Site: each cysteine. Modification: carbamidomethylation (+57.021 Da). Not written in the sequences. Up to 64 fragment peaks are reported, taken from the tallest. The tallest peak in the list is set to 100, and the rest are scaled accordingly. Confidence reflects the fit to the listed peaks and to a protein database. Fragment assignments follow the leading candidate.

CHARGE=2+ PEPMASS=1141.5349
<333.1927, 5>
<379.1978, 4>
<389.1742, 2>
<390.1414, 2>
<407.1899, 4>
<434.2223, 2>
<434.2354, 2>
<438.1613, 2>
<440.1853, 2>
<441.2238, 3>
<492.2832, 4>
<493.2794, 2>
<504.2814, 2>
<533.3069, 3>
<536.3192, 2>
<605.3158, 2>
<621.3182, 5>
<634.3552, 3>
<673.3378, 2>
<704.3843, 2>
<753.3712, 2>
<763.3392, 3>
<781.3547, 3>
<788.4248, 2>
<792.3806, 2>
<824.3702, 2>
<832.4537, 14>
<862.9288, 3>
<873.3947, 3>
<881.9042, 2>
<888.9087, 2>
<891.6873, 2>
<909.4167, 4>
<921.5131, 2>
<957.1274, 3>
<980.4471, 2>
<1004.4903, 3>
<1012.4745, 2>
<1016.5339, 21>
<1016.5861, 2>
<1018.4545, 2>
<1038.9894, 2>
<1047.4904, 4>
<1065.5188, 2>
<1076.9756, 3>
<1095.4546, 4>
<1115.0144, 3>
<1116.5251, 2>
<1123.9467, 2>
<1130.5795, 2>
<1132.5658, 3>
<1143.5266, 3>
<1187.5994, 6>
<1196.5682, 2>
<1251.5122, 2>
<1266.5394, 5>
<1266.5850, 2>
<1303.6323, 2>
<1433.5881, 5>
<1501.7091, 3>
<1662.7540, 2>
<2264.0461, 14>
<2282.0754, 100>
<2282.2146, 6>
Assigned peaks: {"y2": 333.1927, "y3": 434.2354, "y4": 533.3069, "y5": 634.3552, "y7": 832.4537, "y9": 1016.5339, "y10": 1130.5795, "y11": 1187.5994, "y14": 1501.7091, "y16^2": 881.9042, "y19^2": 1047.4904, "b4": 407.1899, "b6": 621.3182, "b7": 781.3547, "b8": 909.4167, "b9": 980.4471, "b12": 1266.5394, "y16-NH3^2": 873.3947, "y19-NH3^2": 1038.9894, "b4-H2O": 389.1742, "b7-H2O": 763.3392, "b14-NH3": 1433.5881, "a4": 379.1978, "precursor": 2282.0754, "internal-TCQ": 390.1414}
Interpretation: TSAFLTCQADGNPSPTTVTWK (prob. 99%)
Mods: only the fixed ones
Elemental formula: C99H152N26O34S
Bond coverage: 15 of 20
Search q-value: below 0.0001
Neutral mass: 2281.055 Da
Order taken from the database: T1-S2, A3-F4, P13-S14, P15-T16, W20-K21

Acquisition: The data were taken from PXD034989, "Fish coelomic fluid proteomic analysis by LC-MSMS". The digesting enzyme was trypsin. Run on timsTOF Pro.